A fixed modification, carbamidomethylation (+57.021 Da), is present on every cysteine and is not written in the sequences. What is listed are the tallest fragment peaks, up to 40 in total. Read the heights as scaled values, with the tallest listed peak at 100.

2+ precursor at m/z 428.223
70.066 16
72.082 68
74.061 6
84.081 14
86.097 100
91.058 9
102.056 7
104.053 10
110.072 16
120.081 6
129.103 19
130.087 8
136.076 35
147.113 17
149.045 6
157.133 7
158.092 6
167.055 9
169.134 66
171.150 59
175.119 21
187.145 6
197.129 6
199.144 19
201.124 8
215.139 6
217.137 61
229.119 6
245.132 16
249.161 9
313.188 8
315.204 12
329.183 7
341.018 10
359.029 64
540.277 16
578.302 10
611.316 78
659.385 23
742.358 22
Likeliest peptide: IMAYTTR (confidence 0.99)
Formula: C37H62N10O11S; Calculated mass: 854.4320 Da; Explained intensity: 42%; Measured neutral mass: 854.431 Da; Residues whose order the peaks leave open: Y4-T6
Fragment matches: 74.061 [Imm-T], 86.097 [Imm-L/I], 104.053 [Imm-M], 136.076 [Imm-Y], 158.092 [y1-NH3], 175.119 [y1], 217.137 [a2], 245.132 [b2], 540.277 [y4], 611.316 [y5], 742.358 [y6]

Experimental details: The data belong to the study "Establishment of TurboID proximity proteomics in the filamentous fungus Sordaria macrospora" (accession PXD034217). Species: Sordaria macrospora. Conditions of this sample: material: mycelium; medium: Sordaria Westergaard's medium with 50 nM biotin and 40 mg/L arginine; time: 4 days growth; treatment: biotin boost 10 µM, 30 min; extract: biotin affinity purification (Strep-Tactin). Digest: trypsin. Run on Q Exactive HF. Peaks come from MaxQuant's processed lists, in which most multiply charged fragments are given as 1+.